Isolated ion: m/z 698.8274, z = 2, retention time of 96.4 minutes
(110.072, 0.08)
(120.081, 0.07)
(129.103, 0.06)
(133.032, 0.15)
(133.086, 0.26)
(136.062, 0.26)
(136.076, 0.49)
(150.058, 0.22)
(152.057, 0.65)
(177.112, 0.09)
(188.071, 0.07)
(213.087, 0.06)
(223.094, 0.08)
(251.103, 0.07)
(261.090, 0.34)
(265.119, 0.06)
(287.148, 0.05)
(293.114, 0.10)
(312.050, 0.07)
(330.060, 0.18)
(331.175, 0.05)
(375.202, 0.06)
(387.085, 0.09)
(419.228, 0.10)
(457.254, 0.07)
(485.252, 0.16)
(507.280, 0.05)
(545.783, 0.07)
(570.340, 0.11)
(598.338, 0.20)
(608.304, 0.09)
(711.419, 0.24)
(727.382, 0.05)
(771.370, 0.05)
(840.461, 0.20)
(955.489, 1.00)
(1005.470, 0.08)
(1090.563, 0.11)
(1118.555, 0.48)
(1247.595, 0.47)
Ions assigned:
150.058: y1
485.252: b4
598.338: b5
711.419: b6
840.461: b7
955.489: b8
1118.555: b9
1247.595: b10
261.090: y2-H2O
457.254: a4
570.340: a5
1090.563: a9
265.119: internal-YE-CO
293.114: internal-YE
110.072: imm H
136.076: imm Y
Peptide call: IAYHLLEDYEM [0.99]
Modified residues: none
Elemental formula: C64H93N13O20S
Share of listed intensity explained: 61%
Bonds covered: 7 of 10
Protein match: N-alpha-acetyltransferase 15, NatA auxiliary subunit (NAA15, Q9BXJ9)
Location: 156-166
Protein's organism: Homo sapiens

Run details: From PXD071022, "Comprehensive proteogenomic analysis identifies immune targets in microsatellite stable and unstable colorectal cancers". The biological source of the sample is Homo sapiens. Experimental condition: material: primary tumor tissue (rectum); clinical group: rectum adenocarcinoma; extract: HLA class I peptides (W6/32 immunoprecipitation). The peptides were not produced by a protease digestion step. Instrument: Orbitrap Ascend.